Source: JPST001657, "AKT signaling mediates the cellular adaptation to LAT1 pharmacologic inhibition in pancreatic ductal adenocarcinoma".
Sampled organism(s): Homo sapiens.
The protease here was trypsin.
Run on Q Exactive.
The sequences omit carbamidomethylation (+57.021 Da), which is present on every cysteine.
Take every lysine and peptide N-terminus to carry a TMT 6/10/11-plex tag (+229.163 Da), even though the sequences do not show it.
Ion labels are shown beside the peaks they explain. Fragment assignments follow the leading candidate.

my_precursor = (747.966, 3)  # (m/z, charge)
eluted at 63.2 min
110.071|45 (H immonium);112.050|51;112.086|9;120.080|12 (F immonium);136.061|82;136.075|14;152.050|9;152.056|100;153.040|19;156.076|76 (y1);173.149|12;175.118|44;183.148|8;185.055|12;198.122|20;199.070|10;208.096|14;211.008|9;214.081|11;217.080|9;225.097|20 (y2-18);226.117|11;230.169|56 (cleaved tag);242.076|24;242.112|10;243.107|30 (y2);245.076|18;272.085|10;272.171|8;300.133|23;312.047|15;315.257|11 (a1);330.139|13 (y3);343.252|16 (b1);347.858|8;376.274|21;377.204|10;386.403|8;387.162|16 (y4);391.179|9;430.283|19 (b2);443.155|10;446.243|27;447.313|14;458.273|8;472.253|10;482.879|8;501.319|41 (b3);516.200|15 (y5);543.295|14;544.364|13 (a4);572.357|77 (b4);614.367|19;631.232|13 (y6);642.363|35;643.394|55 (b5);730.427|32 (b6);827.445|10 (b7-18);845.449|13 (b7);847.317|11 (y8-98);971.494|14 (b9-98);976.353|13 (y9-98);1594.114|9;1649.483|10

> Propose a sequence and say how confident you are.
* ISAAASDS(+79.97)GVES(+79.97)FDEGSSH	99%

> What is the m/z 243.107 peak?
m/z 243.107: y2, the last 2 residues (SH), charge 1+.